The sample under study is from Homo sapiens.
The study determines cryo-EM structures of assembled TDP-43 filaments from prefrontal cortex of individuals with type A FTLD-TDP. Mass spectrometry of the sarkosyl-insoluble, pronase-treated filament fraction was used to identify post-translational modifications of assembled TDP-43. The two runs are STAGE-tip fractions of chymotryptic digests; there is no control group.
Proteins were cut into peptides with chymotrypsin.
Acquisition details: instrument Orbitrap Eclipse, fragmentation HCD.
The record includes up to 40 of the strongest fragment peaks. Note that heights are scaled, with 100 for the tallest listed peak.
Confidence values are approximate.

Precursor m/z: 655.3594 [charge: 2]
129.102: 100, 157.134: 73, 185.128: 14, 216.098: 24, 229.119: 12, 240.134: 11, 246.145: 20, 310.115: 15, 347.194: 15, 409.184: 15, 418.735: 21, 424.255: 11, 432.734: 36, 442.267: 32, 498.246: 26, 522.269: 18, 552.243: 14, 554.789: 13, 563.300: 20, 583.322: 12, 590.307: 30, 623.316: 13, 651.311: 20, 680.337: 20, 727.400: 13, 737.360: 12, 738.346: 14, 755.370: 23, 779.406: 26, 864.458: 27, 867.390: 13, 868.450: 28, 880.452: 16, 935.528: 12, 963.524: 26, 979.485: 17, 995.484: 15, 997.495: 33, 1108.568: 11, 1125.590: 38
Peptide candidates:
1) AIKELGDHVTNL	very high, 99%
Calculated mass: 1308.7038 Da; Precursor error: +0.4 ppm; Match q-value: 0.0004; From protein: Ferritin heavy chain (FTH1, P02794); Residues: 145-156; Cleavage: one end was not made by the enzyme; Order taken from the database: A1-I2, G6-D7, N11-L12
Matched peaks: {"157.13": "a2", "185.13": "b2", "216.10": "int. TN", "229.12": "y2-NH3", "246.15": "y2", "310.12": "int. GDH", "347.19": "y3", "409.18": "int. GDHV", "424.26": "b4-H2O", "432.73": "b8++", "442.27": "b4", "554.79": "y10-NH3++", "563.30": "y10++", "583.32": "y5", "680.34": "y6-H2O", "727.40": "b7", "737.36": "y7-H2O", "738.35": "y7-NH3", "755.37": "y7", "864.46": "b8", "868.45": "y8", "935.53": "a9", "963.52": "b9", "979.49": "y9-H2O", "997.50": "y9", "1108.57": "y10-NH3", "1125.59": "y10"}